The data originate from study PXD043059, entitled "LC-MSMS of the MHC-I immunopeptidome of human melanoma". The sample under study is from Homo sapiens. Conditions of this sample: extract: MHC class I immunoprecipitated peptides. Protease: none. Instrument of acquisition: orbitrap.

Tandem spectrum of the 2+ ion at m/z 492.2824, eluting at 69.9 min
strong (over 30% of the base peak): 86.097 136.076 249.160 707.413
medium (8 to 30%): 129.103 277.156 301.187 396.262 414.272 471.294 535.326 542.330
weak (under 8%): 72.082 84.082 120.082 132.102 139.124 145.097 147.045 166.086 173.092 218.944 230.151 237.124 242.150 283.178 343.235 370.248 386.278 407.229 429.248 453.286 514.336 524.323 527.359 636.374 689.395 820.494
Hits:
  YIATKIGAF 99%
Modifications: none; Intensity explained: 84%; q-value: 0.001; From protein: DNA mismatch repair protein Msh2 (MSH2, P43246); Position in protein: 769-777; Measured neutral mass: 982.550 Da
Peaks accounted for:
y1 166.09
y2 237.12
y4 407.23
y5 535.33
y6 636.37
y7 707.41
y8 820.49
b2 277.16
y7-H2O 689.40
a2 249.16
internal AT-CO 145.10
internal AT 173.09
internal TK 230.15
internal IGA 242.15
internal ATK-H2O 283.18
internal ATK 301.19
internal TKI 343.24
internal KIGA 370.25
internal IATK 414.27
Imm-K-NH3 84.08
Imm-L/I 86.10
Imm-F 120.08
Imm-Y 136.08